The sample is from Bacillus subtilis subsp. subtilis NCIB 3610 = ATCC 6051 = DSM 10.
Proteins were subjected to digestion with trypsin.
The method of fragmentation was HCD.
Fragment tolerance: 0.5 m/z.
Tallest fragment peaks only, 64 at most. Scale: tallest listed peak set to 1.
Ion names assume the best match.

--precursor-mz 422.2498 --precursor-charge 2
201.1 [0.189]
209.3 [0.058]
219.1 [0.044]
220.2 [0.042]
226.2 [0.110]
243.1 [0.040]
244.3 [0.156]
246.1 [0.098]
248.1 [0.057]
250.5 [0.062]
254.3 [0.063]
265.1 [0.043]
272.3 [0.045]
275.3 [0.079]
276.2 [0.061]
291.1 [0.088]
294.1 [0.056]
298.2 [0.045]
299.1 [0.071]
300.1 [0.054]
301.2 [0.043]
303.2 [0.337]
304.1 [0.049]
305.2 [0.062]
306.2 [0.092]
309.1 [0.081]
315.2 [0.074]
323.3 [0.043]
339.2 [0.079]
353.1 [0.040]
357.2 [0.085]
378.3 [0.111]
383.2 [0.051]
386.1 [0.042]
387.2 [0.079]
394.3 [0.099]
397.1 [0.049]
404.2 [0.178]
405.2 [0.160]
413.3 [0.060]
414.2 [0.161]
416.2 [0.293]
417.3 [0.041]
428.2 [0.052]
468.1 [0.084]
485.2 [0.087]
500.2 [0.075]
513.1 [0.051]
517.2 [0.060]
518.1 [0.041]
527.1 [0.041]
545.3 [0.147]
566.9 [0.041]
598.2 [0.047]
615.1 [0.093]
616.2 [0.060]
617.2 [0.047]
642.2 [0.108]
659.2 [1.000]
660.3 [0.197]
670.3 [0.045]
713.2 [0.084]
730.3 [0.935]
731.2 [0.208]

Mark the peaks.
- 246.1: y2
- 299.1: b3
- 303.2: y3
- 416.2: y4
- 417.3: y4 isotope
- 428.2: b4
- 545.3: y5
- 598.2: b6
- 659.2: y6
- 660.3: y6 isotope
- 730.3: y7
- 731.2: y7 isotope

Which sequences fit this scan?
LANELGVK
Confidence: 0.99

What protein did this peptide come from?
Isoprenyl transferase (uppS, O31751), residues 70 to 77.

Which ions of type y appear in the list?
y2, y3, y4, y5, y6 and y7.

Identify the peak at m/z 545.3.
Ion y5 is the peak at m/z 545.3: the last 5 residues (ELGVK), charge 1+.